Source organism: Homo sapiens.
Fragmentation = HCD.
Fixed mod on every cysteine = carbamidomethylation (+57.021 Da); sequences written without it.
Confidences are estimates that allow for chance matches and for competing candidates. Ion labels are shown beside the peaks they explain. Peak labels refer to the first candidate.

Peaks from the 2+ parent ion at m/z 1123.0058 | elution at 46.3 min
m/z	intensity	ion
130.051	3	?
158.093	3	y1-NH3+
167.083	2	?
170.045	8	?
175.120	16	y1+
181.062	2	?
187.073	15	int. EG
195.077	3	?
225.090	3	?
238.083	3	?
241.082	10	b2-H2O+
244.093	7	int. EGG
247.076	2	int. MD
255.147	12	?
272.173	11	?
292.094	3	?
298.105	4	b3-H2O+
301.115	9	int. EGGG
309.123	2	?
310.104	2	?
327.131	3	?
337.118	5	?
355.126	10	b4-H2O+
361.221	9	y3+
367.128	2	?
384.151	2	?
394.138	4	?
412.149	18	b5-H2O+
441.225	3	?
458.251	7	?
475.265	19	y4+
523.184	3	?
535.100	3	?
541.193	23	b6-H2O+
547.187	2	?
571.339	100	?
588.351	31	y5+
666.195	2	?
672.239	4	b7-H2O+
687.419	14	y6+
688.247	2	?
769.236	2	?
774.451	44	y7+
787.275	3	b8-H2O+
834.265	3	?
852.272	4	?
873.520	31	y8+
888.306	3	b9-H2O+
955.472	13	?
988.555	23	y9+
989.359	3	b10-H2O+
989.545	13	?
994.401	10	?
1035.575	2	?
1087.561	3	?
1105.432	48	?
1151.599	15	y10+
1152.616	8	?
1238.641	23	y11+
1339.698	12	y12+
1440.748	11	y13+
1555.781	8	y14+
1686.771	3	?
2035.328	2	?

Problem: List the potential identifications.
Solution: EEGGGEMDTTSYDVSVLNSVR
Match probability: 0.99

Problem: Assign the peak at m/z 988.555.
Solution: The peak at m/z 988.555 is the ion y9+, which here means the last 9 residues (DVSVLNSVR), charge 1+.